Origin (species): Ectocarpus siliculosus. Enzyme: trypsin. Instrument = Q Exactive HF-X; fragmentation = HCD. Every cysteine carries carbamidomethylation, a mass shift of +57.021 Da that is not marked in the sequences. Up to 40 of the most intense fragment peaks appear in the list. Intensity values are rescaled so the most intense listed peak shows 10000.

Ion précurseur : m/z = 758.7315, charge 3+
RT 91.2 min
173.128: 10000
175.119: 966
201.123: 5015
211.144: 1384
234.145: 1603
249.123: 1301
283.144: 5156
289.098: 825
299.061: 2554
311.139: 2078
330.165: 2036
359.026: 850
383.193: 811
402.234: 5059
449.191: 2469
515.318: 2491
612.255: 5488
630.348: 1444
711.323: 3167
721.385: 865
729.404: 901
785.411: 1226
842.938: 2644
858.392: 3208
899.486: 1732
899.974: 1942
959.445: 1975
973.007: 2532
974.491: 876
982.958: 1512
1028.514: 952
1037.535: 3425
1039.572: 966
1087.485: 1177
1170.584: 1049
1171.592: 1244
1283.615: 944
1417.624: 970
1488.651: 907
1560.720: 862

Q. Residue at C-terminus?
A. K, that is, lysine.

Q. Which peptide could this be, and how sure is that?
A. SLEFLDQWRQELVDLPASK, 99%

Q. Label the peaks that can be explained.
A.
173.128,a_2
402.234,y_4
201.123,b_2
1037.535,y_17 2+
842.938,y_14 2+
973.007,y_16 2+
515.318,y_5
330.165,b_3
899.486,y_15 2+
234.145,y_2
630.348,y_6
211.144,int(LP)
785.411,y_13 2+
1028.514,y_17-H2O 2+
729.404,y_7
721.385,y_12 2+

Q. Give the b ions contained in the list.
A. b2 and b3.